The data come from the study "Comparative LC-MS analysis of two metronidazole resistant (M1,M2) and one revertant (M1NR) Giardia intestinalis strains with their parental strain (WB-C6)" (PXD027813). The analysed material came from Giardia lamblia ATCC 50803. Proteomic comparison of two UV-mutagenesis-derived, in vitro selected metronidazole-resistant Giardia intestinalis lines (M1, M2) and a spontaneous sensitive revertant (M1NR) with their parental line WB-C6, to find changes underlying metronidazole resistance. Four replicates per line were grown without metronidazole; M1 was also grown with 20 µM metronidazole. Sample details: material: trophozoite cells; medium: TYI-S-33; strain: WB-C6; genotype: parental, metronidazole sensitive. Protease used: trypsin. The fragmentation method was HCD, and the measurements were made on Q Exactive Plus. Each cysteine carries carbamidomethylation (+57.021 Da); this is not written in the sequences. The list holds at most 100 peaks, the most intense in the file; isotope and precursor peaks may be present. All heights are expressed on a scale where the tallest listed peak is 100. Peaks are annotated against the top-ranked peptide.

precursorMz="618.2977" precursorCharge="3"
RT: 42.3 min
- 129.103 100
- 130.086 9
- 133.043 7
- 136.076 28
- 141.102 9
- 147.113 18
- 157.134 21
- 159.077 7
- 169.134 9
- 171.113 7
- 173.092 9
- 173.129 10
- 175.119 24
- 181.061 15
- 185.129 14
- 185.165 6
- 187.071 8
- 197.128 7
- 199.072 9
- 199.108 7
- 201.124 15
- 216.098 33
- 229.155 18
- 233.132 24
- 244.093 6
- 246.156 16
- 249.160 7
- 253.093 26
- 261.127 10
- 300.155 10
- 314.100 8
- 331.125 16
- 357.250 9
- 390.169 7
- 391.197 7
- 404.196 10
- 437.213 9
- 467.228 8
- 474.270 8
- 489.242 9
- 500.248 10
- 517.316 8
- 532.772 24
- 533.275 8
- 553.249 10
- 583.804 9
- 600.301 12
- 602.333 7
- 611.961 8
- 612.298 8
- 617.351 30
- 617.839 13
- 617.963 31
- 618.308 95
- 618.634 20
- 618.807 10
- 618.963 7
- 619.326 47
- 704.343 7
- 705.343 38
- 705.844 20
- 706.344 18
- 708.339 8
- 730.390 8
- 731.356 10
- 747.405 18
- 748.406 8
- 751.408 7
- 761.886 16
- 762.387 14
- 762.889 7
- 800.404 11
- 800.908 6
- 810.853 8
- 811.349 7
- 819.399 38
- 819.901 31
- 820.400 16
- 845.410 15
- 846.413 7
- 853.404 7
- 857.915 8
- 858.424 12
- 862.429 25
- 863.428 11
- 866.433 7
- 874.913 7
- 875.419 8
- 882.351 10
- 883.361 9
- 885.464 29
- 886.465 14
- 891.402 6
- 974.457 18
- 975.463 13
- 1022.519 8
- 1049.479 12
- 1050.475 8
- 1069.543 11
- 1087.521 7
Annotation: y1 +K at 147.113, y3 +PC at 404.196, y7 at 885.464, y8 +H at 1022.519, y12^2+ at 705.343, y13^2+ +L at 761.886, y14^2+ +D at 819.399, b2 +SQ at 216.098, b3 +D at 331.125, y1-H2O at 129.103, y1-NH3 at 130.086, y15-NH3^2+ at 874.913, b2-NH3 at 199.072, b3-NH3 at 314.100, C(cam) immonium at 133.043, y12^2+ isotope at 705.844, y12^2+ 2nd isotope at 706.344, y13^2+ isotope at 762.387, y13^2+ 2nd isotope at 762.889, y14^2+ isotope at 819.901, y14^2+ 2nd isotope at 820.400, y15-NH3^2+ isotope at 875.419, y7 isotope at 886.465
Sequence: SQDLGCGLHPDRLPCK
How sure: high, 99%
Other possibilities: none
Formula: C76H125N25O25S2; Calculated mass: 1851.8720 Da; Precursor mass error: -0.4 ppm; Matched intensity: 32%; Bond coverage: 7 of 15; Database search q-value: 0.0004; Taxon: Giardia intestinalis; Neutral mass: 1851.871 Da